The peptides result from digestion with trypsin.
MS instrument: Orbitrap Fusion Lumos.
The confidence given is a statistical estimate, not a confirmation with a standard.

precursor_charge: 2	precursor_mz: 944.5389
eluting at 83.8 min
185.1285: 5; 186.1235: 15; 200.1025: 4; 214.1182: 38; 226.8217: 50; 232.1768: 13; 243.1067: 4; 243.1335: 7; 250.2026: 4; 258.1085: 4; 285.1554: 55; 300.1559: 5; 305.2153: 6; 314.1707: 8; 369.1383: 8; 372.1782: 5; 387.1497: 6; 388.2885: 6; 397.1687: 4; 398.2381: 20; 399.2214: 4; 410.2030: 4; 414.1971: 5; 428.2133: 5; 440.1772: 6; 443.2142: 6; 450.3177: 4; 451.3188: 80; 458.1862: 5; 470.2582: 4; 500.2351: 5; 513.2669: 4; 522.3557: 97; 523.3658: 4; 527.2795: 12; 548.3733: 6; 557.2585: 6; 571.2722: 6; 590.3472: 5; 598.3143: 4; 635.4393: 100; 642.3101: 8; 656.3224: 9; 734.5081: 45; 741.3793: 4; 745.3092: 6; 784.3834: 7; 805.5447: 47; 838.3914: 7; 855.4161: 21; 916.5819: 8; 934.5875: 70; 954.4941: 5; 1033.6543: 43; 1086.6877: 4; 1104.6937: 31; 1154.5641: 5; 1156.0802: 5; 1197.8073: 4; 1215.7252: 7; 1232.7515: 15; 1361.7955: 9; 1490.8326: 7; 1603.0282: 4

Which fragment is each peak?
451.3188 y1 +K[TMTpro] | 522.3557 y2 +A | 635.4393 y3 +L | 734.5081 y4 +V | 805.5447 y5 +A | 934.5875 y6 +E | 1033.6543 y7 +V | 1104.6937 y8 +A | 1232.7515 y9 +Q | 1361.7955 y10 +E | 1490.8326 y11 +E | 214.1182 b2 +NV | 285.1554 b3 +A | 398.2381 b4 +L | 527.2795 b5 +E | 656.3224 b6 +E | 784.3834 b7 +Q | 855.4161 b8 +A | 954.4941 b9 +V | 1154.5641 b11 +EA | 916.5819 y6-H2O | 1086.6877 y8-H2O | 1215.7252 y9-NH3 | 838.3914 b8-NH3 | 186.1235 a2 | 185.1285 internal-AL | 200.1025 internal-QA | 243.1335 internal-LE | 258.1085 internal-EQ | 300.1559 internal-AVE | 314.1707 internal-ALE | 369.1383 internal-EEQ-H2O | 372.1782 internal-LEE | 387.1497 internal-EEQ | 399.2214 internal-VEAV | 428.2133 internal-EQAV | 443.2142 internal-ALEE | 458.1862 internal-EEQA | 500.2351 internal-LEEQ | 305.2153 tag ion

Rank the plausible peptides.
NVALEEQAVEAVLAK[TMTpro] - 99%

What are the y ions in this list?
y1, y2, y3, y4, y5, y6, y7, y8, y9, y10 and y11.

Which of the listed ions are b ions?
b2, b3, b4, b5, b6, b7, b8, b9 and b11.

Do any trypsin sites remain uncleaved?
Zero.

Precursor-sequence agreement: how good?
m/z calculated: 944.5392. Resulting error: -0.3 ppm.